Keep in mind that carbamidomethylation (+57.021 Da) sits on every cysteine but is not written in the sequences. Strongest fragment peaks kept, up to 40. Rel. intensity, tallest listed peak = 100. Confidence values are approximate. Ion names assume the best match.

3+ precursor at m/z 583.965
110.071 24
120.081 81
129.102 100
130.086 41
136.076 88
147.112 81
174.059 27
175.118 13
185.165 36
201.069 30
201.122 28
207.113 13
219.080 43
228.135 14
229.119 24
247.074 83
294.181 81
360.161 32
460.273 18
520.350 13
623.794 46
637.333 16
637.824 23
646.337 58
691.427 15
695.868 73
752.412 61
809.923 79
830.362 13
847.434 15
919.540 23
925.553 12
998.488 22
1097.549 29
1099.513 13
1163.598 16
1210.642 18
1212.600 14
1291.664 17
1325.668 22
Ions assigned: {"y1-18": 129.102, "b2": 247.074, "y2": 294.181, "imm(F)": 120.081, "y1": 147.112, "y13^2": 809.923, "y11^2": 695.868, "y12^2": 752.412, "y10^2": 646.337, "a2": 219.080, "y1-17": 130.086, "b3": 360.161, "internal-DL-28": 201.122, "internal-DL": 229.119, "y10-17^2": 637.824, "y7": 919.540, "y7^2": 460.273, "y10": 1291.664, "y10-18^2": 637.333, "y9": 1163.598, "internal-VQ": 228.135, "y4": 520.350}
Sequence: MDLVQEDQRDLIFK
Certainty: 99%
Calculated mass: 1748.8767 Da
Intensity explained: 69%
Cleavages seen: 9 of 13
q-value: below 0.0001
Neutral mass: 1748.873 Da
Residues whose order the peaks leave open: E6-D7, Q8-D10

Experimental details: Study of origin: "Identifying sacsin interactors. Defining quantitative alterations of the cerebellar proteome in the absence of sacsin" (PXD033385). Species listed for the study: Homo sapiens and Mus musculus. Sample conditions: strain: C57BL/6; material: cerebellum; genotype: Sacs knockout; extract: whole tissue lysate (8 M urea); method: Orbitrap Exploris 480. The digesting enzyme was trypsin. Note that fragmentation was by HCD.